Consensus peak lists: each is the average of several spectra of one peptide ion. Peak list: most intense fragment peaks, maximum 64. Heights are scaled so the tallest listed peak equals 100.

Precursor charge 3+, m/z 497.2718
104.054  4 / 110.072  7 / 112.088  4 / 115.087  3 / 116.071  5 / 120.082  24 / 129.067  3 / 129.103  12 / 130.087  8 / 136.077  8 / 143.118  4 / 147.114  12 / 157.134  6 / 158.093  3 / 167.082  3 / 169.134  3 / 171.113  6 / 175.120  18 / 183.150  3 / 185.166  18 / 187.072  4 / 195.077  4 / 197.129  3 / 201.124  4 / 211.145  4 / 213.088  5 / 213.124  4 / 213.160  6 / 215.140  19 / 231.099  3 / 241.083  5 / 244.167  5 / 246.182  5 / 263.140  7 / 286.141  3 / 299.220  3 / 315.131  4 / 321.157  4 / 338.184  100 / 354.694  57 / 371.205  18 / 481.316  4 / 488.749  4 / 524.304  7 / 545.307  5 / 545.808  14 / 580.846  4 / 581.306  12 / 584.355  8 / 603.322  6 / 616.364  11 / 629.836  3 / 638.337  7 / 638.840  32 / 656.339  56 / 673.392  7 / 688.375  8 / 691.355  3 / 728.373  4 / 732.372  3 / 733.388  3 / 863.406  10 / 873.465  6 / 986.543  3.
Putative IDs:
1. EEAIRFAGEQLVK	99%
Formula: C66H108N18O21; Calculated mass: 1488.7936 Da; Explained intensity: 20%; Bond coverage: 7 of 12; Species: Escherichia coli; Residues the ladder does not order: E1-A3, R5-A7, Q10-L11
Peak annotations:
104.054  4 "unassigned" / 110.072  7 "unassigned" / 112.088  4 "immonium R-NH3" / 115.087  3 "unassigned" / 116.071  5 "unassigned" / 120.082  24 "immonium F" / 129.067  3 "unassigned" / 129.103  12 "y1-H2O" / 130.087  8 "y1-NH3" / 136.077  8 "unassigned" / 143.118  4 "unassigned" / 147.114  12 "y1" / 157.134  6 "unassigned" / 158.093  3 "unassigned" / 167.082  3 "unassigned" / 169.134  3 "unassigned" / 171.113  6 "unassigned" / 175.120  18 "unassigned" / 183.150  3 "unassigned" / 185.166  18 "unassigned" / 187.072  4 "unassigned" / 195.077  4 "unassigned" / 197.129  3 "unassigned" / 201.124  4 "unassigned" / 211.145  4 "unassigned" / 213.088  5 "unassigned" / 213.124  4 "unassigned" / 213.160  6 "unassigned" / 215.140  19 "unassigned" / 231.099  3 "a2" / 241.083  5 "b2-H2O" / 244.167  5 "y4²⁺" / 246.182  5 "y2" / 263.140  7 "unassigned" / 286.141  3 "unassigned" / 299.220  3 "unassigned" / 315.131  4 "int(GEQ)" / 321.157  4 "unassigned" / 338.184  100 "unassigned" / 354.694  57 "unassigned" / 371.205  18 "unassigned" / 481.316  4 "unassigned" / 488.749  4 "unassigned" / 524.304  7 "y9²⁺" / 545.307  5 "unassigned" / 545.808  14 "unassigned" / 580.846  4 "y10²⁺" / 581.306  12 "b5-H2O" / 584.355  8 "unassigned" / 603.322  6 "unassigned" / 616.364  11 "y5" / 629.836  3 "unassigned" / 638.337  7 "unassigned" / 638.840  32 "unassigned" / 656.339  56 "unassigned" / 673.392  7 "y6" / 688.375  8 "unassigned" / 691.355  3 "unassigned" / 728.373  4 "b6-H2O" / 732.372  3 "unassigned" / 733.388  3 "unassigned" / 863.406  10 "unassigned" / 873.465  6 "unassigned" / 986.543  3 "unassigned".

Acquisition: organism=Escherichia coli. Fragmentation was carried out by HCD.